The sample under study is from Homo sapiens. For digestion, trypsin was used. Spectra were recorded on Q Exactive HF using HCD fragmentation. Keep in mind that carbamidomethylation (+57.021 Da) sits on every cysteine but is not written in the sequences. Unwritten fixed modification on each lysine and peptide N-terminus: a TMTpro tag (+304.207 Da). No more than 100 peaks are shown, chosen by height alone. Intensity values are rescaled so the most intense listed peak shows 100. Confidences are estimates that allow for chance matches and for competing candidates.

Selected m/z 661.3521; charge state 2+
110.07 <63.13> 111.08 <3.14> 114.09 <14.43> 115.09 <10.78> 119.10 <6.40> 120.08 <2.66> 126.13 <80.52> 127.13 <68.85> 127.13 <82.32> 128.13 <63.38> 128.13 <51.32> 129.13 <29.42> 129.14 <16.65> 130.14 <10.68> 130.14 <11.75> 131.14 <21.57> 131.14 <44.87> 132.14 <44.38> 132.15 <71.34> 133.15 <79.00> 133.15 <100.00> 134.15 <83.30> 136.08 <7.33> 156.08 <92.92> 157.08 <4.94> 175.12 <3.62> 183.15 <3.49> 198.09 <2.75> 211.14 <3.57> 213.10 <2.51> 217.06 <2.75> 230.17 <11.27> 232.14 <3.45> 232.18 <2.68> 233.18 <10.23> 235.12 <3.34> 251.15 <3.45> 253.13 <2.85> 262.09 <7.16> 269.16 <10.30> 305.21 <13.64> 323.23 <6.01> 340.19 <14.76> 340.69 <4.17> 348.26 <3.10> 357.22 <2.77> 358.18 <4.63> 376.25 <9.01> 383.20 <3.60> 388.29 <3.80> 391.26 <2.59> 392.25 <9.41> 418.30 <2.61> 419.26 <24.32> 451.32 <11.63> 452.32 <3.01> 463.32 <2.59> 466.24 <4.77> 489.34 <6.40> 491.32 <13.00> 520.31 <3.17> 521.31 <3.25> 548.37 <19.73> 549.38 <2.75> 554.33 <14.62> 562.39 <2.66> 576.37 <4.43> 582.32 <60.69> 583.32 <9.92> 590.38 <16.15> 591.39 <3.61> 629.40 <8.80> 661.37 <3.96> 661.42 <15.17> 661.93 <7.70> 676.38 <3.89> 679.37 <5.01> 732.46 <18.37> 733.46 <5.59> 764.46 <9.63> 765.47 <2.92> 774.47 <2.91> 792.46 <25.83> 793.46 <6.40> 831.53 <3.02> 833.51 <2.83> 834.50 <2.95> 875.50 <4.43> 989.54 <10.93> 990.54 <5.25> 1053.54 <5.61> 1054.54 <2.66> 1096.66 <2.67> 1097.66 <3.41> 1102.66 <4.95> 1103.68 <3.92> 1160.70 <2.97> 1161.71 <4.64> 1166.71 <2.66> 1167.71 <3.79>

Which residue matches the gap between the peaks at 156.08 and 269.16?
The gap comes to 113.08. The residue that fits is leucine or isoleucine (L/I), residue mass 113.08.

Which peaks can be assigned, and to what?
156.08 [y1], 269.16 [y2], 383.20 [y3], 419.26 [b1], 582.32 [b2], 679.37 [b3], 792.46 [b4], 1053.54 [b6], 251.15 [y2-18], 466.24 [y4-64], 676.38 [y6-64], 875.50 [b5-64], 989.54 [b6-64], 391.26 [a1], 554.33 [a2], 764.46 [a4], 183.15 [int(PI-28)], 211.14 [int(PI)], 262.09 [int(M[Oxidation]N)], 358.18 [int(PIM[Oxidation])], 110.07 [H immonium], 136.08 [Y immonium], 305.21 [tag ion], 126.13 [reporter ion], 127.13 [reporter ion], 127.13 [reporter ion], 128.13 [reporter ion], 128.13 [reporter ion], 129.13 [reporter ion], 129.14 [reporter ion], 130.14 [reporter ion], 130.14 [reporter ion], 131.14 [reporter ion], 131.14 [reporter ion], 132.14 [reporter ion], 132.15 [reporter ion], 133.15 [reporter ion], 133.15 [reporter ion], 134.15 [reporter ion], 111.08 [H immonium isotope], 157.08 [y1 isotope], 583.32 [b2 isotope], 765.47 [a4 isotope], 793.46 [b4 isotope], 990.54 [b6-64 isotope], 1054.54 [b6 isotope]

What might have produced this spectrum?
NYPIM[Oxidation]NLH (0.99)